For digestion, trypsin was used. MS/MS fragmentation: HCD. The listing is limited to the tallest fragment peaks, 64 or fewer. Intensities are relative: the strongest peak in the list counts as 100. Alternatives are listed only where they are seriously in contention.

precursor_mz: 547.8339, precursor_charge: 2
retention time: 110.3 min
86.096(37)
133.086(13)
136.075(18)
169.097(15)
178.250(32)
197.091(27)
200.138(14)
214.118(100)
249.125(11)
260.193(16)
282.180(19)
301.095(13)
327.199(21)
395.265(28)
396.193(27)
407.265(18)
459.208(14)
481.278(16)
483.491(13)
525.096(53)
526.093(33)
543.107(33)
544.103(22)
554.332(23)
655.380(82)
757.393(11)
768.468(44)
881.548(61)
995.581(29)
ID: VNLITFFLK, probability 99%
PTMs: none | Formula: C55H87N11O12 | Monoisotopic mass: 1093.6536 Da | Mass error: -0.3 ppm | Matched intensity: 57% | Bonds covered: 7 of 8 | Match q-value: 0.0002 | Precursor neutral mass: 1093.653 Da
Peak labels: y2 (260.193), y3 (407.265), y4 (554.332), y5 (655.380), y6 (768.468), y7 (881.548), y8 (995.581), b2 (214.118), b3 (327.199), b2-NH3 (197.091), int(TFF) (396.193), imm L/I (86.096)